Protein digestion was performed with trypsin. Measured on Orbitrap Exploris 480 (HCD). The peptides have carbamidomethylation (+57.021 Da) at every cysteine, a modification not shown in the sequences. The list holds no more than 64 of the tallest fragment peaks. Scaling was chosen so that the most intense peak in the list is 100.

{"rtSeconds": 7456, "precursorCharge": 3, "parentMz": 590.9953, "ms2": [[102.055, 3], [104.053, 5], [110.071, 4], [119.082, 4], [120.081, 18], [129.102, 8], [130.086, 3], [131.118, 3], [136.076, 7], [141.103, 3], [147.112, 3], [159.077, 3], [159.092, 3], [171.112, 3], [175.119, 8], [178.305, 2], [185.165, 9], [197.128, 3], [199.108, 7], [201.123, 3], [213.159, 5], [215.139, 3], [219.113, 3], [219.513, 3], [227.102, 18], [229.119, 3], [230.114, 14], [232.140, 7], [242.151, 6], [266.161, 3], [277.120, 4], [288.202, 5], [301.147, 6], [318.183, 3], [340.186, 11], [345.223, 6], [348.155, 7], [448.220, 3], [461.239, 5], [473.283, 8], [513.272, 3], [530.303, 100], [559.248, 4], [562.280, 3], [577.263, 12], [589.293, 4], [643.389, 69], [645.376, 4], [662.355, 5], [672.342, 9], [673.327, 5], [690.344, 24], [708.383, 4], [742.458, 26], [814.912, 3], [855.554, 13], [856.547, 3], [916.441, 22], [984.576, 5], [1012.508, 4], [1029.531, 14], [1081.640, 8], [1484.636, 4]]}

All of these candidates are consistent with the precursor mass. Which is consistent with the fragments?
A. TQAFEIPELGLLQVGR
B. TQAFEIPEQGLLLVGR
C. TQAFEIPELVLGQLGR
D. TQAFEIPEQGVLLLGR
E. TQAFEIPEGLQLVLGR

(C)
The counts of b and y ions that match are 13 for A, 11 for B, 16 for C, 12 for D and 12 for E.

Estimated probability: 99%
What each peak is: 102.055: imm E; 120.081: imm F; 171.112: int(LG); 175.119: y1; 185.165: int(LV-CO); 199.108: int(PE-CO); 213.159: int(LV); 219.113: int(AF); 227.102: int(PE); 230.114: b2; 232.140: y2; 242.151: int(QL); 277.120: int(FE); 301.147: b3; 340.186: int(EIP); 345.223: y3; 348.155: int(AFE); 448.220: b4; 461.239: int(AFEI); 473.283: y4; 513.272: y5-NH3; 530.303: y5; 559.248: b5-H2O; 577.263: b5; 643.389: y6; 662.355: a6; 672.342: b6-H2O; 673.327: b6-NH3; 690.344: b6; 742.458: y7; 916.441: b8; 984.576: y9; 1012.508: b9-NH3; 1029.531: b9; 1081.640: y10